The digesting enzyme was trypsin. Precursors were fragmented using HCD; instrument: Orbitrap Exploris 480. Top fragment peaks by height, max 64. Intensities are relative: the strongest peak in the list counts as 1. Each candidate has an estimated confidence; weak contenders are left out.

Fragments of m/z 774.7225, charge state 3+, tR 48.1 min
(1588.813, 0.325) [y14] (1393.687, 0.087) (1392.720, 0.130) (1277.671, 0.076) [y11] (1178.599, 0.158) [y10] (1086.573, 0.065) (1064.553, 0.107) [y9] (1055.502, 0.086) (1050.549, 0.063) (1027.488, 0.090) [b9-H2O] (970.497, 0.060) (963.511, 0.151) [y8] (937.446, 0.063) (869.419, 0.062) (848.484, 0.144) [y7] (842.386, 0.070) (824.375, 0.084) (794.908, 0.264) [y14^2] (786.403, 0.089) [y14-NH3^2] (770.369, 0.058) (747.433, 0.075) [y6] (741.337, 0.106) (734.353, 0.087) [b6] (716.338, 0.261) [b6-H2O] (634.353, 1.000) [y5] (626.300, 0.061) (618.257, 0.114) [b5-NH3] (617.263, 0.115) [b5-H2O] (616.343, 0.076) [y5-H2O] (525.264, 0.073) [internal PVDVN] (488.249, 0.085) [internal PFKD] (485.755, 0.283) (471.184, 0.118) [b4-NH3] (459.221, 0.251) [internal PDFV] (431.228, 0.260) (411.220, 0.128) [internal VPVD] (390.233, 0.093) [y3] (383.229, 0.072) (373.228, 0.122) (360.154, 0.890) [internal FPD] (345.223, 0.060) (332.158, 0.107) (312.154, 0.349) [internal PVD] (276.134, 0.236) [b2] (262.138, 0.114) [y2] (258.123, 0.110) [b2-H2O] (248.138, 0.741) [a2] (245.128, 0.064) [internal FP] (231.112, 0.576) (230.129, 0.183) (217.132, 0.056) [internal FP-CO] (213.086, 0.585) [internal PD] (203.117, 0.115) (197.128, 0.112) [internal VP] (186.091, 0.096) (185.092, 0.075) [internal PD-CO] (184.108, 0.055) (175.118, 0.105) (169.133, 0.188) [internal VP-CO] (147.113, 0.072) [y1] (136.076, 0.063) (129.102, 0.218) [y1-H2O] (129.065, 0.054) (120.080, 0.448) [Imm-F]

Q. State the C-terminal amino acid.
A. Lysine, K.

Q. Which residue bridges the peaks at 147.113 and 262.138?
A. The separation is 115.025, consistent with aspartate (D) at residue mass 115.027.

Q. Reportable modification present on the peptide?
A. No modification to report.

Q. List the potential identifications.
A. QFPDFVPVDVNTDTIPFKDK
Confidence: high
Other candidates: n/a